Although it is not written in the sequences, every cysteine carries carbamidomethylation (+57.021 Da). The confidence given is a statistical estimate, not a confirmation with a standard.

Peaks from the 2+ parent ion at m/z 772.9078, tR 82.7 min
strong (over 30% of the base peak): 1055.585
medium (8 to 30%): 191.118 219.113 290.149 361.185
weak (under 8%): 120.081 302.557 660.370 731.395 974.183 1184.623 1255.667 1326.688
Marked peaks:
m/z 120.081: imm F
m/z 191.118: a2
m/z 219.113: b2
m/z 290.149: b3
m/z 361.185: b4
m/z 660.370: y6
m/z 731.395: y7
m/z 1055.585: y10
m/z 1184.623: y11
m/z 1255.667: y12
m/z 1326.688: y13
Putative peptide: FAAAEPNLAAELATR (confidence 90%)
Modified residues: none
Matched intensity: 95%
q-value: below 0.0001
Observed mass: 1543.801 Da

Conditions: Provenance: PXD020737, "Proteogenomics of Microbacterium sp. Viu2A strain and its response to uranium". The sample under study is from Microbacterium sp. The sample: strain: Viu2A. The peptides result from digestion with trypsin. The instrument used was Q Exactive HF.